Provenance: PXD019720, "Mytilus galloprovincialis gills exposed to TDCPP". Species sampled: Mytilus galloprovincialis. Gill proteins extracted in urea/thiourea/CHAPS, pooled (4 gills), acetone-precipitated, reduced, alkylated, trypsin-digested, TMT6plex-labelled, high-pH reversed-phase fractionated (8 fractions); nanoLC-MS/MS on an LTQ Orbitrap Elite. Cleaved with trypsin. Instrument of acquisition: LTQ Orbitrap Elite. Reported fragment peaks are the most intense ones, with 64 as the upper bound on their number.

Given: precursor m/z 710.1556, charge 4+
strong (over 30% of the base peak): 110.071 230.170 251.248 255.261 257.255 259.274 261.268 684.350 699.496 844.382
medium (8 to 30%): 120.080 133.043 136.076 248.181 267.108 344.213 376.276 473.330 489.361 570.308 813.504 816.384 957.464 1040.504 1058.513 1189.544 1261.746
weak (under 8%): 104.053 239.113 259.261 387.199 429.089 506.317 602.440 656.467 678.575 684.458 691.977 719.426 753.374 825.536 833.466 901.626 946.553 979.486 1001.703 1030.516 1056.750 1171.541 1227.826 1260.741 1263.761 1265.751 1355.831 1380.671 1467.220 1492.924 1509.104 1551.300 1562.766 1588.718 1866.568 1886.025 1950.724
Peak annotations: 376.28 [y1] | 489.36 [y2] | 602.44 [y3] | 699.50 [y4] | 1056.75 [y5] | 691.98 [y9^2+] | 344.21 [b1] | 570.31 [b3] | 684.35 [b4] | 844.38 [b5] | 957.46 [b6] | 1058.51 [b7] | 1189.54 [b8] | 1040.50 [b7-18] | 1171.54 [b8-18] | 816.38 [a5] | 1030.52 [a7] | 104.05 [M immonium] | 110.07 [H immonium] | 133.04 [C(cam) immonium] | 230.17 [cleaved tag]
Candidate: [TMT6plex]-NPENC[Carbamidomethyl]ITMHEAGVVK[TMT6plex]PLIK[TMT6plex]
Estimated confidence: firm, 99%
PTMs: a TMT 6/10/11-plex tag on the N-terminus, carbamidomethylation on C5, a TMT 6/10/11-plex tag on K15 and a TMT 6/10/11-plex tag on K19
Molecular formula: C117[13C]12H216N29[15N]3O34S2
Share of listed intensity explained: 44%
Protein match: U-box domain-containing protein (MGAL_10B000890, A0A8B6HT10)
Location: 1030-1048
Residues whose order the peaks leave open: P2-E3, H9-E10, A11-V14